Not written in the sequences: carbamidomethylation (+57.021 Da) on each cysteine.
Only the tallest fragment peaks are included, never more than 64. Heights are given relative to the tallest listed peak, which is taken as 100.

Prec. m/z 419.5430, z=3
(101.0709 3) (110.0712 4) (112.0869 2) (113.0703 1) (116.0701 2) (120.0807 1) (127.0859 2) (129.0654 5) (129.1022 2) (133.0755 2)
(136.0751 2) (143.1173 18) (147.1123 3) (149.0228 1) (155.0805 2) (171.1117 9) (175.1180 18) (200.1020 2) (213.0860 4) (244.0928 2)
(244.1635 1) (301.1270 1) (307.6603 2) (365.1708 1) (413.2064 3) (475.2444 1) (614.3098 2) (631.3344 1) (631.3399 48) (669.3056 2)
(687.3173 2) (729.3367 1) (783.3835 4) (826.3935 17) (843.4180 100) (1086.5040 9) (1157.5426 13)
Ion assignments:
- y1 +R, 175.1180
- y4 +YHR, 631.3399
- y6 +PD, 843.4180
- y9 +GAD, 1086.5040
- y10 +A, 1157.5426
- b2 +VA, 171.1117
- y4-NH3, 614.3098
- y4-NH3^2, 307.6603
- y5-NH3, 729.3367
- y5-NH3^2, 365.1708
- y6-NH3, 826.3935
- y6-H2O^2, 413.2064
- a2, 143.1173
- int(AG-CO), 101.0709
- int(AG), 129.0654
- int(AGA), 200.1020
- int(DP), 213.0860
- int(GAD), 244.0928
- int(YH), 301.1270
- int(PDYHR), 669.3056
- imm(H), 110.0712
- imm(R-NH3), 112.0869
- imm(Y), 136.0751
Likeliest peptide: VAGADPDYHRR (0.95)
Calculated monoisotopic mass: 1255.6058 Da
Precursor error: +1.1 ppm
Share of listed intensity explained: 91%
Cleavages seen: 5 of 10
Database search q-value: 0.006
Observed mass: 1255.607 Da

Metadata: Protease: trypsin. The instrument in this experiment was Q Exactive. Fragment peaks have been charge-reduced to 1+ wherever their charge could be determined.